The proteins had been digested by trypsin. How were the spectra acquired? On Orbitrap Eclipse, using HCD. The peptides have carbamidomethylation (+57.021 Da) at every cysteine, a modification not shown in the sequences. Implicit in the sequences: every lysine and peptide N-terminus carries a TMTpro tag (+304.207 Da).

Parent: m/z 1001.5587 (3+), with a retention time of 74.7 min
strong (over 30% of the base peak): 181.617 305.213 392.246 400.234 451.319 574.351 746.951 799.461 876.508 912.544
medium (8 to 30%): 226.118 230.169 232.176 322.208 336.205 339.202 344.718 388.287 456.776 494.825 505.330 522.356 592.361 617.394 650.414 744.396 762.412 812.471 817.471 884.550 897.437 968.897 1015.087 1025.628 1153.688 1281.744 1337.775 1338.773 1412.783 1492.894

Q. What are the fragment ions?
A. 876.51 (y6); 574.35 (b3-H3PO4); 305.21 (cleaved tag); 746.95 (y9++); 451.32 (y1); 392.25 (b1); 912.54 (b6-H3PO4); 799.46 (b5-H3PO4); 1492.89 (y9); 1025.63 (b7-H3PO4); 650.41 (y4); 1153.69 (b8-H3PO4); 522.36 (y2); 505.33 (b2); 1281.74 (b9-H3PO4); 897.44 (b5); 812.47 (y10++); 226.12 (int. PQ); 339.20 (int. PQL); 617.39 (int. PSK); 1412.78 (b10-H3PO4); 968.90 (prec-H3PO4+++); 1015.09 (b13-H3PO4++)

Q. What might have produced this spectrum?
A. SLS(ph)PQLLQQMPSKPEGAAK (0.99)

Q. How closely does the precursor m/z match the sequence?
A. The m/z calculates to 1001.5571, so the error is +1.6 ppm.

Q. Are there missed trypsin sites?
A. No missed cleavages.